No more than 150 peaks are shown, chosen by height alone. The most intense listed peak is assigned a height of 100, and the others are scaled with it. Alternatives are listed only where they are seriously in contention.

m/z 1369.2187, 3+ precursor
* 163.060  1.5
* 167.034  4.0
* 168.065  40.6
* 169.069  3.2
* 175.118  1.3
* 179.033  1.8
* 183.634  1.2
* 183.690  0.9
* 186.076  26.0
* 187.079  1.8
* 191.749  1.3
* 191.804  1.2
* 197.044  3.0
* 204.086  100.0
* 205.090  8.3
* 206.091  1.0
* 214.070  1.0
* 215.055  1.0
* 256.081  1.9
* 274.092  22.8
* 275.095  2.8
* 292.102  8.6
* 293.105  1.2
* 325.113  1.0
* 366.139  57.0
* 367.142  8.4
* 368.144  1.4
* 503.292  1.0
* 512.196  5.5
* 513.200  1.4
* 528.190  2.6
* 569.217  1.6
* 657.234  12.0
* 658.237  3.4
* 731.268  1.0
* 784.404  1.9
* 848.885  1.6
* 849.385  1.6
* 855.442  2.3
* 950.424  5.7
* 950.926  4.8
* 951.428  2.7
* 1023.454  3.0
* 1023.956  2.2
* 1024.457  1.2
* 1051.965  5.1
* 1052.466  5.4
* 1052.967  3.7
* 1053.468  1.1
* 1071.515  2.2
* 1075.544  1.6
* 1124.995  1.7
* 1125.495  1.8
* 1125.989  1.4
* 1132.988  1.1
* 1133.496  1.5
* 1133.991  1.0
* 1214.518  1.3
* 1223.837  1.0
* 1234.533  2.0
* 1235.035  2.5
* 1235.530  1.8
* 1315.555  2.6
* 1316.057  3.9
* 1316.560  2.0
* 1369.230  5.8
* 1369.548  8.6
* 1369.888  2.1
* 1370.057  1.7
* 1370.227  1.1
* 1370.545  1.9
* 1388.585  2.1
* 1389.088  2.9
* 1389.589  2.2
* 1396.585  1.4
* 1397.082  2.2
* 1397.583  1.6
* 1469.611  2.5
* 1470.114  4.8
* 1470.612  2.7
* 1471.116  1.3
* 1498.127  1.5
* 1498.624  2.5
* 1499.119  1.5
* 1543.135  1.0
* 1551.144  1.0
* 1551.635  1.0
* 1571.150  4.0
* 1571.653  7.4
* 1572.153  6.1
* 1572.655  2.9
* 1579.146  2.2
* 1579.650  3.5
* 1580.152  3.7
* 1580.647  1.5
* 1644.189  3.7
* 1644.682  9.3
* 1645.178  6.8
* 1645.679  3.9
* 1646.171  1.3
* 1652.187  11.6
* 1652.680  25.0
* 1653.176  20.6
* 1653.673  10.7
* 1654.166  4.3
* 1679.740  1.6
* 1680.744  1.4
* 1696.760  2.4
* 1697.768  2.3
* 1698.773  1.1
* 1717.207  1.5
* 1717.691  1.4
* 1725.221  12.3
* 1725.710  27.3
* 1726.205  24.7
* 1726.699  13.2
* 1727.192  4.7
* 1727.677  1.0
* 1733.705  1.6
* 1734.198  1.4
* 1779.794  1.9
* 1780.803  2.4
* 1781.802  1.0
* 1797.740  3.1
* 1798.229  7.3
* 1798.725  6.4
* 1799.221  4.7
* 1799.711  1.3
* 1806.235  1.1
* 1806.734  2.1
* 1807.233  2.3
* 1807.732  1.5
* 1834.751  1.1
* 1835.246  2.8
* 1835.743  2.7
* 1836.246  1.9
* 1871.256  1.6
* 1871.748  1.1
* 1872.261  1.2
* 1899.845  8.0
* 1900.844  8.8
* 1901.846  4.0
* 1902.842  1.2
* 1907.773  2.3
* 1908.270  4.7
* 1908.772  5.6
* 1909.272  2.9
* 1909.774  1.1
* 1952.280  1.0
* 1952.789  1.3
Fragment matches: y1 +R (175.12), y8 (855.44), y10 +SE (1071.52), ox HexNAc-2H2O (168.07), ox HexNAc-H2O (186.08), ox HexNAc (204.09), ox NeuAc-H2O (274.09), ox NeuAc (292.10), ox HexHexNAc (366.14), ox HexHexNAcFuc (512.20), ox Hex2HexNAc (528.19), ox HexHexNAcNeuAc (657.23), Y0^2 (848.89), Y1^2 (950.42), Y1+Fuc^2 (1023.45), Y2^2 (1051.97), Y2+Fuc^2 (1125.00), Y3^2 (1132.99), Y0 (1696.76), Y1 (1899.85), ox HexNAc-2H2O M+1 (169.07), ox HexNAc-H2O M+1 (187.08), ox HexNAc M+1 (205.09), ox HexNAc M+2 (206.09), ox NeuAc-H2O M+1 (275.10), ox NeuAc M+1 (293.11), ox HexHexNAc M+1 (367.14), ox HexHexNAc M+2 (368.14), ox HexHexNAcFuc M+1 (513.20), ox HexHexNAcNeuAc M+1 (658.24), Y0^2 M+1 (849.39), Y1^2 M+1 (950.93), Y1^2 M+2 (951.43), Y1+Fuc^2 M+1 (1023.96), Y1+Fuc^2 M+2 (1024.46), Y2^2 M+1 (1052.47), Y2^2 M+2 (1052.97), Y2^2 M+3 (1053.47), Y2+Fuc^2 M+1 (1125.50), Y2+Fuc^2 M+2 (1125.99), Y3^2 M+1 (1133.50), Y3^2 M+2 (1133.99), Y0 M+1 (1697.77), Y0 M+2 (1698.77), Y1 M+1 (1900.84), Y1 M+2 (1901.85), Y1 M+3 (1902.84)
Call: GYYNQSEGGSHTIQR with an N-glycan of about 2409 Da, composition not settled
Chance of being right: 0.90
Next best: none

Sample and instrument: Protein digestion was performed with trypsin. Precursor fragmentation: HCD.